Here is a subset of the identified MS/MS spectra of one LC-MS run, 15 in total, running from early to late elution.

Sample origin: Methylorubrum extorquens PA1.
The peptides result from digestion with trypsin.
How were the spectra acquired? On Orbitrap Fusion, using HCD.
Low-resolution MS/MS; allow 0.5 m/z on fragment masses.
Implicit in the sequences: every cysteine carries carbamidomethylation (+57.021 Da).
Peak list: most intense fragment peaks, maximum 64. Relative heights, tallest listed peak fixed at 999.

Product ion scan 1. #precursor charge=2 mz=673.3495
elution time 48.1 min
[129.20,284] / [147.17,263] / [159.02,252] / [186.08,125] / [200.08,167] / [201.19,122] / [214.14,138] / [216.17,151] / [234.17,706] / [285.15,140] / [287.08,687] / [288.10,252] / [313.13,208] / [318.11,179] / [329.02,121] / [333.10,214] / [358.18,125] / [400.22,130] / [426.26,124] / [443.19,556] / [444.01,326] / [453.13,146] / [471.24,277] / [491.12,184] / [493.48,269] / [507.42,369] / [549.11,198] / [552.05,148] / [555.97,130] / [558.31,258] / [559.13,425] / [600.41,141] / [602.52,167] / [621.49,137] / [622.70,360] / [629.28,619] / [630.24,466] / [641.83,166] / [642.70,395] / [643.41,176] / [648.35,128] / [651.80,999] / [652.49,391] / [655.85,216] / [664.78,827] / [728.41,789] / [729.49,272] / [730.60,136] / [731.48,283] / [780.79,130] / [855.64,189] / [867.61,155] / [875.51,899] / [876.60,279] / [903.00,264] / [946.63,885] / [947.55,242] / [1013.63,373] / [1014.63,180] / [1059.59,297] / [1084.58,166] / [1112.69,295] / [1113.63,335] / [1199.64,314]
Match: SAQIAFVADNPGR - 99%
Error: +4.3 ppm
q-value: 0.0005
Matched peaks:
443.19 y4
558.31 y5
629.28 y6
728.41 y7
875.51 y8
946.63 y9
1059.59 y10
159.02 b2
287.08 b3
400.22 b4
471.24 b5
214.14 y2-H2O
426.26 y4-NH3
600.41 b6-H2O
664.78 precursor-H2O^2
729.49 y7+i
876.60 y8+i
947.55 y9+i

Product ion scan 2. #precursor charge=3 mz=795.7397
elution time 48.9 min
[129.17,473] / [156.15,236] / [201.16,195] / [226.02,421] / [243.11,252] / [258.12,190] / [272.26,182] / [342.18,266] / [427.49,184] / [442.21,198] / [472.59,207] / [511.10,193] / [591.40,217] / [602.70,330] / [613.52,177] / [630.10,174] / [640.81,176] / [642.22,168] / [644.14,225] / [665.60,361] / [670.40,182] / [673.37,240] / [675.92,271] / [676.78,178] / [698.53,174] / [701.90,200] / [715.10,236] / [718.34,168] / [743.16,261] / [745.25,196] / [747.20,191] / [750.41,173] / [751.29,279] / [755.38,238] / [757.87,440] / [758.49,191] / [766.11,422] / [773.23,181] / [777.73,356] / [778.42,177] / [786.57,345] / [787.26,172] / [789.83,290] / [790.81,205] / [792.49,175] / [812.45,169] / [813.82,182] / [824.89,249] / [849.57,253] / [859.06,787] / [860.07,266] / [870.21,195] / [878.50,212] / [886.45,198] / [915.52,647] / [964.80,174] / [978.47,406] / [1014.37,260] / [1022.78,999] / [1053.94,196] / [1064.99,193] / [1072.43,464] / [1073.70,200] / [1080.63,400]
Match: NKVDVIWGEASIESGAKGNEPGK - 90%
Error: +0.0 ppm
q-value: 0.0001
Matched peaks:
1073.70 y11
766.11 y16^2
511.10 y16^3
859.06 y17^2
915.52 y18^2
1022.78 y20^2
1072.43 y21^2
757.87 y22^3
243.11 b2
342.18 b3
978.47 b19^2
747.20 b22^3
129.17 y1-H2O
591.40 b11-H2O^2
789.83 precursor-H2O^3

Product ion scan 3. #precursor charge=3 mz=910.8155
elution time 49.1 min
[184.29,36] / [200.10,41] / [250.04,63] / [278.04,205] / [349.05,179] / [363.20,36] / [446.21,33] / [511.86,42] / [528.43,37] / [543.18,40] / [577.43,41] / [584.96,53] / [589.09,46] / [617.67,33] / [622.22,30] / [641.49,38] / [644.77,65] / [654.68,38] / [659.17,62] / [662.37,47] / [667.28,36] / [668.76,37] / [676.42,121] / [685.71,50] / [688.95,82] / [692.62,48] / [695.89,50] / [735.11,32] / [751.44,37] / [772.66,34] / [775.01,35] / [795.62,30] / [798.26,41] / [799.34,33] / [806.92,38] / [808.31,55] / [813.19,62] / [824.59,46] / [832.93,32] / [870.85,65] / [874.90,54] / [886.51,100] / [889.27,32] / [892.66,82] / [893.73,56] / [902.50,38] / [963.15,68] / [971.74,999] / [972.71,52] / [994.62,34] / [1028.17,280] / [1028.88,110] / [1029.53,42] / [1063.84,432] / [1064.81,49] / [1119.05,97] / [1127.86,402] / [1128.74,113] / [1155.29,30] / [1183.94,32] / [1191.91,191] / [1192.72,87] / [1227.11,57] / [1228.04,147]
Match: NYAQQALPVLQQHYAHAQRLPGAR - 90%
Error: -0.6 ppm
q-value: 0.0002
Matched peaks:
688.95 y12^2
971.74 y17^2
1028.17 y18^2
1063.84 y19^2
1127.86 y20^2
1191.91 y21^2
278.04 b2
349.05 b3
676.42 b6
886.51 b8

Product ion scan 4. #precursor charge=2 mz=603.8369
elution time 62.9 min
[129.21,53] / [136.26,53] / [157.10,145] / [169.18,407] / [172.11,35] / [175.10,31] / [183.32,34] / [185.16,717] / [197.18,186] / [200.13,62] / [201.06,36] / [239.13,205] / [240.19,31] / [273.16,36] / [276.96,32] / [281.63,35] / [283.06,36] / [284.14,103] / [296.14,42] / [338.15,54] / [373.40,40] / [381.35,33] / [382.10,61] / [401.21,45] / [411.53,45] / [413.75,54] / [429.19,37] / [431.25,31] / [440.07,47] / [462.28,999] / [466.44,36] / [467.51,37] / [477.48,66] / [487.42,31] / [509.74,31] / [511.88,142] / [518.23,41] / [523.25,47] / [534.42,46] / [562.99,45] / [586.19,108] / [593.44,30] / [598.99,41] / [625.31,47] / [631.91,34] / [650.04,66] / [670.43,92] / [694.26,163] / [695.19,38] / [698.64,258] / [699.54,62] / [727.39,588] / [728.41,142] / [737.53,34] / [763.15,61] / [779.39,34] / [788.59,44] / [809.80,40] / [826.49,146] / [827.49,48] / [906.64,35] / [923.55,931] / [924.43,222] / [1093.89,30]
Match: IAVPVGFGQYR - 99%
Error: +2.9 ppm
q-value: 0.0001
Matched peaks:
175.10 y1
338.15 y2
523.25 y4
670.43 y5
727.39 y6
826.49 y7
413.75 y7^2
923.55 y8
462.28 y8^2
511.88 y9^2
185.16 b2
284.14 b3
381.35 b4
157.10 y1-H2O or a2
728.41 y6+i
827.49 y7+i
924.43 y8+i

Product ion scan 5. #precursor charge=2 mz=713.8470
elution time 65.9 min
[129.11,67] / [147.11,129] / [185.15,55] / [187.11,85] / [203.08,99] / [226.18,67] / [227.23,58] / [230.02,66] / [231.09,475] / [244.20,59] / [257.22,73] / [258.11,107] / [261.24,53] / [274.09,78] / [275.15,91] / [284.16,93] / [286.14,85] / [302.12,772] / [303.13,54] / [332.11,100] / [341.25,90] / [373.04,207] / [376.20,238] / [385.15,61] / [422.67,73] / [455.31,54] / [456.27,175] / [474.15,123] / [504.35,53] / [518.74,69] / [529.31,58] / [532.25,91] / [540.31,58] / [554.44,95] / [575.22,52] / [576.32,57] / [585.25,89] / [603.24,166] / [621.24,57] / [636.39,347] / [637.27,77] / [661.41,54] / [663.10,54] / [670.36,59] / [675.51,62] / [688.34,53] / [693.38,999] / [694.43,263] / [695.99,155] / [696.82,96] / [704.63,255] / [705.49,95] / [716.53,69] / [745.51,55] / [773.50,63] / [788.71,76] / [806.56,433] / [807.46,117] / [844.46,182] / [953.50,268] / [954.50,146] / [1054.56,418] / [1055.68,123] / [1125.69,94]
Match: DDAATFLGPYTQK - 99%
Error: +1.3 ppm
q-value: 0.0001
Matched peaks:
147.11 y1
275.15 y2
376.20 y3
636.39 y5
693.38 y6
806.56 y7
953.50 y8
1054.56 y9
1125.69 y10
231.09 b2
302.12 b3
373.04 b4
474.15 b5
621.24 b6
129.11 y1-H2O
257.22 y2-H2O
258.11 y2-NH3
518.74 y9-H2O^2
554.44 y10-H2O^2
284.16 b3-H2O
456.27 b5-H2O
603.24 b6-H2O
203.08 a2
274.09 a3
637.27 y5+i
694.43 y6+i
807.46 y7+i
954.50 y8+i
1055.68 y9+i

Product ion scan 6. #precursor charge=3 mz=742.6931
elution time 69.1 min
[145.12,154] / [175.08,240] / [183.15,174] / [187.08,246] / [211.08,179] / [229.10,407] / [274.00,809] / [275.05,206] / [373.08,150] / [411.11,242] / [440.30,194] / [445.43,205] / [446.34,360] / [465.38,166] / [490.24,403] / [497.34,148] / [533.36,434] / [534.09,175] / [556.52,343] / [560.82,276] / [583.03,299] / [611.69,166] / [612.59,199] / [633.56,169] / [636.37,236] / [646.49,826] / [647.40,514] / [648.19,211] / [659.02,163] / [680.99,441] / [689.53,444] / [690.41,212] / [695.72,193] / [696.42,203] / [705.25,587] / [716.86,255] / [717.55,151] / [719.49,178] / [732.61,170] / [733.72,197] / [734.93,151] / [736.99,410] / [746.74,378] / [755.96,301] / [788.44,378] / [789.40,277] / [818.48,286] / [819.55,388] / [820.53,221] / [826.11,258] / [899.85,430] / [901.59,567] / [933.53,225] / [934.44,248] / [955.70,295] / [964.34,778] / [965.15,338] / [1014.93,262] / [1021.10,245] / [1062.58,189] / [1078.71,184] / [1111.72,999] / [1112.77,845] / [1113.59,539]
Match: ADLEDLRHDVEDTASLAAER - 99%
Error: +0.7 ppm
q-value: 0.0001
Matched peaks:
175.08 y1
446.34 y4
646.49 y6
717.55 y7
818.48 y8
933.53 y9
1062.58 y10
899.85 y16^2
964.34 y17^2
680.99 y18^3
187.08 b2
533.36 b9^2
583.03 b10^2
705.25 b12^2
411.11 b4-H2O
736.99 precursor-H2O^3

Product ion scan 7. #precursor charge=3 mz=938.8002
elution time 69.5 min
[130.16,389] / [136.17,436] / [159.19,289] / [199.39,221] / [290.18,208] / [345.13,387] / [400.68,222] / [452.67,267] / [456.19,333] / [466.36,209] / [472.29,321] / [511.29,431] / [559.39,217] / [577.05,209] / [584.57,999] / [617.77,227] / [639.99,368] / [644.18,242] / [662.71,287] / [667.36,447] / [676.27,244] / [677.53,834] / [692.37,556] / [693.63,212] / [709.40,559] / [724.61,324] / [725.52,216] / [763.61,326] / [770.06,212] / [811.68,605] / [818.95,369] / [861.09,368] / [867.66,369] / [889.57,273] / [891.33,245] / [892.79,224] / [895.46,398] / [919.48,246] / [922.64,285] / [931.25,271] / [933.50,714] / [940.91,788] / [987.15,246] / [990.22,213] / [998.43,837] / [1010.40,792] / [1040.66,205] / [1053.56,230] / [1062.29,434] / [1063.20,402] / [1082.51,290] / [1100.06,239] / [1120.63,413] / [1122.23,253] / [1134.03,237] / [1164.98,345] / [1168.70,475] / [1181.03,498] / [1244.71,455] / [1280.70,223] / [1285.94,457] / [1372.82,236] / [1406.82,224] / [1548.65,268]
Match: AGSFDVDKVAAASADIEFKEAPEGYVK - 90%
Error: +1.0 ppm
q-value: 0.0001
Matched peaks:
466.36 y4
692.37 y6
584.57 y10^2
998.43 y19^2
919.48 b9
345.13 b4-H2O
559.39 b6-H2O
1062.29 y20^2 or b21^2
136.17 immonium Y

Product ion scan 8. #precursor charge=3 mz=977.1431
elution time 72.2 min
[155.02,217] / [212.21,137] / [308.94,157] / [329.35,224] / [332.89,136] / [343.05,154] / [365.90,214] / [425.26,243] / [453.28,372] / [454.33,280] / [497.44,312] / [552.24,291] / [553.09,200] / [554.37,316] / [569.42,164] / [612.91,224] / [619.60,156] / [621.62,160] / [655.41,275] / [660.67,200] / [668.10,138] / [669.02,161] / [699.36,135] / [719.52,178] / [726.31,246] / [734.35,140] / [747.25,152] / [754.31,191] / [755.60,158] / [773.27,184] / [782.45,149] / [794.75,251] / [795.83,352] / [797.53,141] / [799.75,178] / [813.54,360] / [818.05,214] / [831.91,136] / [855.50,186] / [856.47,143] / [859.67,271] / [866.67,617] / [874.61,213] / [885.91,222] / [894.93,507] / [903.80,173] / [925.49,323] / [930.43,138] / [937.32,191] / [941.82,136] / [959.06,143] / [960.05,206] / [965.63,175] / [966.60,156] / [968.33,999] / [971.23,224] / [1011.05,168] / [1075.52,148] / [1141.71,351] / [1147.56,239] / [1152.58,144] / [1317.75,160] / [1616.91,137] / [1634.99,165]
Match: [Gln->pyro-Glu]-QELVVCTEQAGPPPAGTASGAGAAATGPAPGR - 90%
Error: +1.3 ppm
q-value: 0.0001
Matched peaks:
329.35 y3
497.44 y5
554.37 y6
655.41 y7
726.31 y8
797.53 y9
925.49 y11
1634.99 y20
818.05 y20^2
866.67 y21^2
894.93 y22^2
453.28 b4
552.24 b5
813.54 b7
1141.71 b10
425.26 a4
971.23 precursor-H2O^3

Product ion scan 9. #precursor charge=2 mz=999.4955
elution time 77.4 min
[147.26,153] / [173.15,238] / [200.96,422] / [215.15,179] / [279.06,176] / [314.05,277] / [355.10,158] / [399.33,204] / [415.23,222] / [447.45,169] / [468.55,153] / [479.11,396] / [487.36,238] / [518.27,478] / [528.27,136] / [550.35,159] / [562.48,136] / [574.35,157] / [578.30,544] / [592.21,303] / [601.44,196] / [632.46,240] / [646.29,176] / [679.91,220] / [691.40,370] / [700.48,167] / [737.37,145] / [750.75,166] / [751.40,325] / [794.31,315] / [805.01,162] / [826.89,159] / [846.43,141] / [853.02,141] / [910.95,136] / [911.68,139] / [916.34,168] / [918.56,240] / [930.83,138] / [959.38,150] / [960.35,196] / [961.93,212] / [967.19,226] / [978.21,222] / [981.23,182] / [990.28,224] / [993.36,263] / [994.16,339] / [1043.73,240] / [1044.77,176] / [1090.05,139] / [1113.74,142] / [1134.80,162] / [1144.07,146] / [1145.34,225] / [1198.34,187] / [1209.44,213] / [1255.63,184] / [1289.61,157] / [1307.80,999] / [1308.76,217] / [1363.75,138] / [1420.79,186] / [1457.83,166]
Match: AEYDVLPDTTVYIAGGASR - 90%
Error: +1.1 ppm
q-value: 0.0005
Matched peaks:
518.27 y6
794.31 y8
994.16 y10
1307.80 y13
1420.79 y14
200.96 b2
479.11 b4
578.30 b5
691.40 b6
1289.61 y13-H2O
751.40 y15-H2O^2
173.15 a2
550.35 a5
447.45 y9^2 or y5
990.28 precursor-H2O^2
1308.76 y13+i

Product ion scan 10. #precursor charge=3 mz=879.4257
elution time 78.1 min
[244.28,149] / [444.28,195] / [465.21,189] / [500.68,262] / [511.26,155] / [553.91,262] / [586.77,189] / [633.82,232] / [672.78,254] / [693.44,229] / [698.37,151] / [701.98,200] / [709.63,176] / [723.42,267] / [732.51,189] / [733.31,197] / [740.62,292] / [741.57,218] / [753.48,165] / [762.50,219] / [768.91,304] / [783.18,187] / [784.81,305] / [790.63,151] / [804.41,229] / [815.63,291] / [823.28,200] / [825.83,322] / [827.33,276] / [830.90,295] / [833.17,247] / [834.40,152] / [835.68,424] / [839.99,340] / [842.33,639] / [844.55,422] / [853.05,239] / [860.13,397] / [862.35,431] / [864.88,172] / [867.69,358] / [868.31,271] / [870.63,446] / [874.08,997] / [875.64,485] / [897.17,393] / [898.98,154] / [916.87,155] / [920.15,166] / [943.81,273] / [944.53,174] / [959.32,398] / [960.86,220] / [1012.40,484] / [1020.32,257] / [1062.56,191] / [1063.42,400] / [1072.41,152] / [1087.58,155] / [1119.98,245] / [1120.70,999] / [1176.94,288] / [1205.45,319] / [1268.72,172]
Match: INGLDTHYMYRDVVDIVEACPR - 90%
Error: +1.1 ppm
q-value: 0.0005
Matched peaks:
844.55 y7
959.32 y8
862.35 y14^2
943.81 y15^2
1012.40 y16^2
1062.56 y17^2
1119.98 y18^2
1176.94 y19^2
784.81 y19^3
1205.45 y20^2
740.62 b12^2
897.17 b15^2
827.33 y7-NH3
853.05 y14-H2O^2
733.31 b7-H2O
944.53 b16-H2O^2
723.42 a7

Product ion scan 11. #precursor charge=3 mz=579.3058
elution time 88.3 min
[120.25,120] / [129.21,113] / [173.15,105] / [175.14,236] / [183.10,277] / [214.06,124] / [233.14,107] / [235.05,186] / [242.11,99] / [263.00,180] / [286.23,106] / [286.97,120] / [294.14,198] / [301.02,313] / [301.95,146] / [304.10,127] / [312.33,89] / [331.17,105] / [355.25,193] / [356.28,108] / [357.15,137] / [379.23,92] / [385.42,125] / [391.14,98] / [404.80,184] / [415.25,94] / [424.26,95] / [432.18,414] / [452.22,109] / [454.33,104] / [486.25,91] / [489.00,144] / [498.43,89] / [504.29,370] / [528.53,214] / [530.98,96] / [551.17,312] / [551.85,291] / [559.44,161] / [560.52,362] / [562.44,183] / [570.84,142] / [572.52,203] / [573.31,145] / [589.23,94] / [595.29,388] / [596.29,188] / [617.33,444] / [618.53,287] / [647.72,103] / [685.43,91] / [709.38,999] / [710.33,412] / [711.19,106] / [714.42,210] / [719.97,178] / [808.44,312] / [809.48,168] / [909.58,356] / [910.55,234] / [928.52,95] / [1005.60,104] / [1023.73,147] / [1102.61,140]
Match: AGIDFLPLTVNYQER - 99%
Error: +0.9 ppm
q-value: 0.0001
Matched peaks:
175.14 y1
304.10 y2
432.18 y3
595.29 y4
709.38 y5
355.25 y5^2
808.44 y6
404.80 y6^2
909.58 y7
560.52 y9^2
129.21 b2
242.11 b3
357.15 b4
504.29 b5
617.33 b6
714.42 b7
928.52 b9
286.23 y2-H2O
415.25 y3-NH3
1102.61 y9-NH3
486.25 b5-H2O
562.44 b11-H2O^2
120.25 immonium F
596.29 y4+i
710.33 y5+i
809.48 y6+i

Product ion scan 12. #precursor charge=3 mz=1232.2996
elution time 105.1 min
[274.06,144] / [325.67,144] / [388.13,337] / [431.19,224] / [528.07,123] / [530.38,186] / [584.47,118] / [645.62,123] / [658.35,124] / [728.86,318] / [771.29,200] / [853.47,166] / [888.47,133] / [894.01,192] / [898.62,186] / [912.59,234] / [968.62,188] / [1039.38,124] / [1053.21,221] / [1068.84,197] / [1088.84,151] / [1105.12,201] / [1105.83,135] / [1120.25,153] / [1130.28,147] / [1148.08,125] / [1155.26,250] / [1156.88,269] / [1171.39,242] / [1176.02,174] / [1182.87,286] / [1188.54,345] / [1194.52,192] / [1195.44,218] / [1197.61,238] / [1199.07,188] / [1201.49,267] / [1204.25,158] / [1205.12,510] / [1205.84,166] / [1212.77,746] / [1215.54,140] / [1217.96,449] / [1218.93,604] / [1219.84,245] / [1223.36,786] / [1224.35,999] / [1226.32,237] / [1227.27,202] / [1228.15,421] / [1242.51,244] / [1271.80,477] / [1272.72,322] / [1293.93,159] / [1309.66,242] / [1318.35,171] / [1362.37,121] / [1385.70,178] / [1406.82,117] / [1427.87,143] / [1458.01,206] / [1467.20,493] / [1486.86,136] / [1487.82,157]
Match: VMEAVGAGIKEHAPDAFVICITNPLDAMVWALQK - 90%
Error: +1.3 ppm
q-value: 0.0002
Matched peaks:
388.13 y3
645.62 y5
1271.80 y11
1385.70 y12
1486.86 y13
1201.49 y21^2
431.19 b4
530.38 b5
658.35 b7
968.62 b19^2
1105.12 b21^2
1212.77 b23^2
1228.15 y22-H2O^2
1487.82 b15-H2O
853.47 b17-H2O^2
1467.20 b28-H2O^2
1226.32 precursor-H2O^3
1272.72 y11+i

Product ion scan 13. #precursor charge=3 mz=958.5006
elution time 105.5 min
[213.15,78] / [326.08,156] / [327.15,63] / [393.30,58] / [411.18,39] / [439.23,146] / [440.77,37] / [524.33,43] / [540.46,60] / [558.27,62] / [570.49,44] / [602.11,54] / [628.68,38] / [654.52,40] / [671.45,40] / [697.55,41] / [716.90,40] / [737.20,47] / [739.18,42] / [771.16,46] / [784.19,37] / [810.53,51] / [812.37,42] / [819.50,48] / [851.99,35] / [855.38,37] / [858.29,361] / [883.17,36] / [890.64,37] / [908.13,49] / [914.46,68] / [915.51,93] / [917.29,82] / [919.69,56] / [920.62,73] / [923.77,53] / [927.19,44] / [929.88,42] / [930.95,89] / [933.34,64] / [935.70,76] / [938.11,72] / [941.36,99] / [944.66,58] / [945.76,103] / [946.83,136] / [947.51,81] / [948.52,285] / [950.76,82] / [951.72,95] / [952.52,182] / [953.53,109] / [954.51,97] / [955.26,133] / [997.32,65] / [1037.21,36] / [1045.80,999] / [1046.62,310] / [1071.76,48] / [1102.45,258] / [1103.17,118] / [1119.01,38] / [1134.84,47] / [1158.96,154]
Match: MTPDLILPYDGILPVFASRPVWCGR - 90%
Error: +1.1 ppm
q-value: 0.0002
Matched peaks:
858.29 y15^2
915.51 y16^2
1045.80 y18^2
1102.45 y19^2
1158.96 y20^2
558.27 b5
671.45 b6
952.52 precursor-H2O^3

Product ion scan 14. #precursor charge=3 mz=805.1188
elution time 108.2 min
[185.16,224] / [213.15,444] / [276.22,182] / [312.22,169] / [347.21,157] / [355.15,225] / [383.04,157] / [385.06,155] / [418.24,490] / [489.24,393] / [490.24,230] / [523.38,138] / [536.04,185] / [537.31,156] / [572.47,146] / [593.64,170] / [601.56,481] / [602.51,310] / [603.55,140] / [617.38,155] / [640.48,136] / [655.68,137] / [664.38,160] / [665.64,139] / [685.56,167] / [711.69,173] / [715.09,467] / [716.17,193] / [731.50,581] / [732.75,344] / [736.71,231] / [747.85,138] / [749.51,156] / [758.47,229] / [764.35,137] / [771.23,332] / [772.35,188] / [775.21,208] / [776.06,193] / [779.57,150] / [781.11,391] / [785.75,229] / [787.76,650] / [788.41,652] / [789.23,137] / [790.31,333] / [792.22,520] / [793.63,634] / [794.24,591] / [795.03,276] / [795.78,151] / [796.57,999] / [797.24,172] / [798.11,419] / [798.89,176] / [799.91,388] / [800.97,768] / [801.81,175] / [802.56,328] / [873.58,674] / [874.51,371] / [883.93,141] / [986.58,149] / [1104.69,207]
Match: VLVAAYSTSPDPLLIAAEIAAATR - 99%
Error: +3.4 ppm
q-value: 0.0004
Matched peaks:
276.22 y2
347.21 y3
418.24 y4
489.24 y5
731.50 y7
802.56 y8
873.58 y9
986.58 y10
655.68 y13^2
213.15 b2
312.22 b3
617.38 b6
1104.69 b11
601.56 b12^2
771.23 b15^2
185.16 a2
874.51 y9+i

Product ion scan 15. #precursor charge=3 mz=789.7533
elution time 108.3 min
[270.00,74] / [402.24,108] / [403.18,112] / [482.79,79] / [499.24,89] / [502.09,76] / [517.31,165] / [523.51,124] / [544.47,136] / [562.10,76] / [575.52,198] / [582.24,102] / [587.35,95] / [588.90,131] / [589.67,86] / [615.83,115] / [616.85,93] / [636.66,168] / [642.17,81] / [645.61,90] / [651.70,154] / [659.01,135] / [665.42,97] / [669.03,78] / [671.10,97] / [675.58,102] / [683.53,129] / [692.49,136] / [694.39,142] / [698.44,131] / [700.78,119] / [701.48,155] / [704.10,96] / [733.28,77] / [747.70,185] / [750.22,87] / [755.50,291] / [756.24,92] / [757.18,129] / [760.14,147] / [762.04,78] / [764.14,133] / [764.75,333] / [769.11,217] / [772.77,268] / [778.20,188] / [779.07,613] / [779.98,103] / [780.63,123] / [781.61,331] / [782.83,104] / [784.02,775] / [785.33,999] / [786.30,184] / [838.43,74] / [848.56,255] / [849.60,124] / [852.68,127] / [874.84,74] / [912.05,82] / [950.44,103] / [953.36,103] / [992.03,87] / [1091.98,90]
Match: GSHNAILSGIQAADAIFDALVAGR - 90%
Error: +1.6 ppm
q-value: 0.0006
Matched peaks:
402.24 y4
701.48 y7
848.56 y8
645.61 y13^2
838.43 y17^2
950.44 b10
575.52 b12^2
704.10 b15^2
785.33 y16-H2O^2
562.10 b6-H2O
784.02 precursor-H2O^3
849.60 y8+i